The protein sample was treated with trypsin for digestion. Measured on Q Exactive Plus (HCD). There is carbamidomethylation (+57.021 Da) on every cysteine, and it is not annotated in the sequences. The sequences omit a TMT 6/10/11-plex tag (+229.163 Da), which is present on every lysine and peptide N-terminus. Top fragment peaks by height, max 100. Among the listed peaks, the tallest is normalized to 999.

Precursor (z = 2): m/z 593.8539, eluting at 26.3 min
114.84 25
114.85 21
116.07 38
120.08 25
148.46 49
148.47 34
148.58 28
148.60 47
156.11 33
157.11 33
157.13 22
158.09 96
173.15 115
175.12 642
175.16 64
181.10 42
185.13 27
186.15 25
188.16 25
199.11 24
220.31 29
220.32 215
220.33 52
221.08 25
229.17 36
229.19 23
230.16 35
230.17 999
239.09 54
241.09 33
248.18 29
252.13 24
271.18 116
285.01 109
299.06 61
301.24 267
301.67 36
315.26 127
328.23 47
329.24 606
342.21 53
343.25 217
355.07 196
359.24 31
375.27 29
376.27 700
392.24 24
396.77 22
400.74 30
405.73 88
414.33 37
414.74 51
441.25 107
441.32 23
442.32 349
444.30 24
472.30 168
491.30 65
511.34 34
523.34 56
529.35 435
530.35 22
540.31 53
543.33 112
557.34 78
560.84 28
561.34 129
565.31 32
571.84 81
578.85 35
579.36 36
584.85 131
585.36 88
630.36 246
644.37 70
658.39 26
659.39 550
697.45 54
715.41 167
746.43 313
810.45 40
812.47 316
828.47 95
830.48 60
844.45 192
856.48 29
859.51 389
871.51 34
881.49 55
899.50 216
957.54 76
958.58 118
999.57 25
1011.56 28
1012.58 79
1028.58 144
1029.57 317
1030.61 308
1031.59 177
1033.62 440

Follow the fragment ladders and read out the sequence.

Since the precursor at m/z 593.8539 has charge 2+, its neutral mass is 1185.693 Da.

From the C-terminus, the y series, with water plus one proton (19.018) as its origin:
y1 175.12: +156.10 = R
y3 359.24: +184.12 = maybe A + L/I; order not shown
y5 557.34: +198.10 = maybe P + T; order not shown
y6 644.37: +87.03 = S
y7 715.41: +71.04 = A
y8 844.45: +129.04 = E
Taking the last y ion from MH+ leaves 342.25 = L/I with the terminal +229.16

b ladder from the N-terminus, baseline proton = 1.007:
b1 343.25: +342.24 = L/I with the terminal +229.16
b2 472.30: +129.05 = E
b3 543.33: +71.03 = A
b4 630.36: +87.03 = S
b6 828.47: +198.11 = maybe P + T; order not shown
b7 899.50: +71.03 = A
b8 1012.58: +113.08 = L/I
Subtracting water and the last b ion from MH+: 156.11 = R

Putting the steps together: LEAS[198.11]ALR. This is not a full sequence. I and L are not distinguished.

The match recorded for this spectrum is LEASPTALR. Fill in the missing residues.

198.11 Da is PT, whose residues add up to 198.100.
The peptide's calculated mass is 1185.692 Da.

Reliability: 0.99
Assignments:
157.11	y1-H2O
158.09	y1-NH3
175.12	y1
230.17	intact tag
271.18	y2-NH3
315.26	a1
342.21	y3-NH3
343.25	b1
359.24	y3
444.30	a2
472.30	b2
540.31	y5-NH3
543.33	b3
557.34	y5
584.85	precursor-H2O^2
630.36	b4
644.37	y6
715.41	y7
810.45	b6-H2O
828.47	b6
844.45	y8
871.51	a7
881.49	b7-H2O
899.50	b7
1012.58	b8